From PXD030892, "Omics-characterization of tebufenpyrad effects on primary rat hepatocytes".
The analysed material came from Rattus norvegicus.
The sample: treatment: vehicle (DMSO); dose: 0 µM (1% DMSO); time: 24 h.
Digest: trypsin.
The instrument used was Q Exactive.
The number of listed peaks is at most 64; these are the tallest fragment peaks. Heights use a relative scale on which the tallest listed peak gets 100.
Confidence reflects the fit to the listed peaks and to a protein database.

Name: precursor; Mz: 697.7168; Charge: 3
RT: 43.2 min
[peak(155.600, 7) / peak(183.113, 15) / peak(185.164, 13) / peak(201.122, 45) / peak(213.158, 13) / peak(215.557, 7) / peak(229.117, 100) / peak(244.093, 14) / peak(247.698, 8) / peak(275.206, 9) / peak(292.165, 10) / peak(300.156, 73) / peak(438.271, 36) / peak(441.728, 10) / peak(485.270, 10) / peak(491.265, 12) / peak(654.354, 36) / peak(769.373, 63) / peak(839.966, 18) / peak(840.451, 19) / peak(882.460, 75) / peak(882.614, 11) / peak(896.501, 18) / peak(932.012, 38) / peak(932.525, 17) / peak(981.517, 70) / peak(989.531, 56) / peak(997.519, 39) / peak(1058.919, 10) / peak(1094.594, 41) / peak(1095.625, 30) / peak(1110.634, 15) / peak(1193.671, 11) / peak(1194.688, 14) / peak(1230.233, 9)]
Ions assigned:
internal VL-CO 185.16
a2 201.12
internal VL 213.16
b2 229.12
internal NE 244.09
y2 275.21
internal YK 292.17
b3 300.16
y3 438.27
y7^2 441.73
y8^2 491.27
y5 654.35
y6 769.37
y14^2 839.97
y7 882.46
y15^2 896.50
y16^2 932.01
y8 981.52
y17^2 989.53
b9 997.52
y9 1094.59
b10 1110.63
y10 1193.67
Top hit: IDALNENKVLVLDTDYKK
Conf.: 99%
Modified residues: none | Theoretical neutral mass: 2090.1259 Da | Precursor mass error: +1.3 ppm | Matched intensity: 84% | Bonds covered: 12 of 17 | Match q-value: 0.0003 | Taxon: Bos taurus | Order taken from the database: N5-K8, T14-D15